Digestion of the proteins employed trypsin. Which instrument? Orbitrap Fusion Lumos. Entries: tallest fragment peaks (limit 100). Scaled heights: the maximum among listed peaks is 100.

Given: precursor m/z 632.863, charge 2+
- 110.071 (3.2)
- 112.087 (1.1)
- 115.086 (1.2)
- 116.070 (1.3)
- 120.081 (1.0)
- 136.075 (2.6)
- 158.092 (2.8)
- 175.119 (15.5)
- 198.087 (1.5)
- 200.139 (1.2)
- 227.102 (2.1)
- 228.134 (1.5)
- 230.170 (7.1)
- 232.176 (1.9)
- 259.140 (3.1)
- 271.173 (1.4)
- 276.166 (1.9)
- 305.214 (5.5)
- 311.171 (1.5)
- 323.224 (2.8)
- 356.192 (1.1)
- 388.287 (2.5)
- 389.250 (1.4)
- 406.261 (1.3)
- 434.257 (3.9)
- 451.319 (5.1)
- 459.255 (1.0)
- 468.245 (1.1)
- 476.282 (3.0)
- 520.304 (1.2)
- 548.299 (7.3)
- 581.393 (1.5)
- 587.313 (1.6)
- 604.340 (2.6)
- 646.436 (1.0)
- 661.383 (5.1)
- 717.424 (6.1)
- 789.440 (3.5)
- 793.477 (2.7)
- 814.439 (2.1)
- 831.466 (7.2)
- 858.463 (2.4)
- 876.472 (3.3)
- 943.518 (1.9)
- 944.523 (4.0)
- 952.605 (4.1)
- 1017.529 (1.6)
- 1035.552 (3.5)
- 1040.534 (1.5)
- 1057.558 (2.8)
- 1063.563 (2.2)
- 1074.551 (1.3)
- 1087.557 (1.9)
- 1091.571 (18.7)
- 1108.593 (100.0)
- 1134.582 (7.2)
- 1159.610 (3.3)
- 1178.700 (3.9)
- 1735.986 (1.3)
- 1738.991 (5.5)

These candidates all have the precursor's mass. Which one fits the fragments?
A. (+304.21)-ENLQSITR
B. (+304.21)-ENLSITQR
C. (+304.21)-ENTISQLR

Answer: A
The b and y ion matches total 12 for A, 7 for B and 5 for C.

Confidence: 0.99
Assigned peaks:
ion	m/z
y1	175.12
y2	276.17
y3	389.25
y4	476.28
y5	604.34
y6	717.42
y7	831.47
b1	434.26
b2	548.30
b3	661.38
b4	789.44
b5	876.47
y1-NH3	158.09
y2-NH3	259.14
y4-NH3	459.26
y5-NH3	587.31
y7-NH3	814.44
b5-H2O	858.46
a1	406.26
a2	520.30
int(NLQ)	356.19
immonium R-NH3	112.09
intact tag	305.21